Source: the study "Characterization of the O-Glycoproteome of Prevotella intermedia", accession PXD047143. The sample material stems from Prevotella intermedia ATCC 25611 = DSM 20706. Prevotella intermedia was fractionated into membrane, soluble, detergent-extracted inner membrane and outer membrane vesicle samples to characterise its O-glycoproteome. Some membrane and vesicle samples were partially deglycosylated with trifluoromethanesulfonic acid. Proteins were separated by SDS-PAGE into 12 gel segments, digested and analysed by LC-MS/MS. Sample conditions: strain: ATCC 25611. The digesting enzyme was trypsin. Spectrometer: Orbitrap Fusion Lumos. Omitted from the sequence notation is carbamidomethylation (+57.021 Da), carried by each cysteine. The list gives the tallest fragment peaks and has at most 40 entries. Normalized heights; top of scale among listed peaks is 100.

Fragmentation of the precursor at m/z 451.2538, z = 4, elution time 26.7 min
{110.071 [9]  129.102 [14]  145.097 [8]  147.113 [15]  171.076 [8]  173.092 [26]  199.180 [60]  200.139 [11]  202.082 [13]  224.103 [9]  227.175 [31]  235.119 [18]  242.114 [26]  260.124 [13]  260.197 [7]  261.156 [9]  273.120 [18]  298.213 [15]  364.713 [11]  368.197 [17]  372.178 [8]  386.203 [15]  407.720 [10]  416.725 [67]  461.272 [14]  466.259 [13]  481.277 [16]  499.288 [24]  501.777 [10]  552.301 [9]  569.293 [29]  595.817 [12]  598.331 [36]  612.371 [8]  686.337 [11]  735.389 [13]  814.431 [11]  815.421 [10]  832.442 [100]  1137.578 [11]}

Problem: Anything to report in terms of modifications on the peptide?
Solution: No, none to report.

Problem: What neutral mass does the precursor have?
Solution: 1800.986 Da, the result of (m/z minus 1.00728) times 4.

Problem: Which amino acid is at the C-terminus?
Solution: Lysine, symbol K.

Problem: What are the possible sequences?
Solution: IIASNLSTAVPHHSLNK (confident, 99%)

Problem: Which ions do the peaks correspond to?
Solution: 147.113 = y1+, 261.156 = y2+, 461.272 = y4+, 598.331 = y5+, 735.389 = y6+, 368.197 = y6++, 832.442 = y7+, 416.725 = y7++, 466.259 = y8++, 501.777 = y9++, 552.301 = y10++, 595.817 = y11++, 227.175 = b2+, 298.213 = b3+, 499.288 = b5+, 612.371 = b6+, 129.102 = y1-H2O+, 814.431 = y7-H2O+, 815.421 = y7-NH3+, 407.720 = y7-H2O++, 481.277 = b5-H2O+, 199.180 = a2+, 145.097 = TA-CO internal, 173.092 = TA internal, 202.082 = SN internal, 235.119 = PH internal, 242.114 = STA-H2O internal, 260.124 = STA internal, 273.120 = ASN internal, 372.178 = PHH internal, 386.203 = IASN internal, 686.337 = PHHSLN internal, 110.071 = imm. H

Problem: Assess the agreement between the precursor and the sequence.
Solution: Calculated m/z 451.2534 implies an error of +0.8 ppm.